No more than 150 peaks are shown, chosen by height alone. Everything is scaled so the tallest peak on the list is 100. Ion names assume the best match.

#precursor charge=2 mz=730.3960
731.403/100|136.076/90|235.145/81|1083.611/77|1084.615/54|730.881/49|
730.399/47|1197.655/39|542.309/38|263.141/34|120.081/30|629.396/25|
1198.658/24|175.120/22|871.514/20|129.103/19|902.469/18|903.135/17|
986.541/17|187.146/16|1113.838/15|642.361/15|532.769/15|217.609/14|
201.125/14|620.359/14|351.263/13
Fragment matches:
175.12  y1
629.40  y5
1083.61  y9
542.31  y9++
1197.66  y10
263.14  b2
235.15  a2
730.40  prec++
136.08  Imm-Y
1084.62  y9 M+1
1198.66  y10 M+1
Best candidate: YVNPDEIVELIR
Estimated probability: 99%
Mods: none | Chemical formula: C66H106N16O21 | Calculated mass: 1458.7718 Da | Share of listed intensity explained: 58% | Cleavages seen: 4 of 11 | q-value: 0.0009 | Stretches of unproven order: Y1-V2, P4-I7, V8-I11

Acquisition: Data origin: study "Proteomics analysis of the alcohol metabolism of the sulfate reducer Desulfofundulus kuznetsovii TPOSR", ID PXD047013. The sample material stems from Desulfofundulus sp. TPOSR. Conditions of this sample: strain: TPOSR (DSM 110707); genome: GCF_011393055.1; material: cells; treatment: lactate (20 mM) as electron donor; time: mid-exponential phase. Protein cleavage by trypsin. Data were collected with HCD fragmentation on Orbitrap Exploris 480.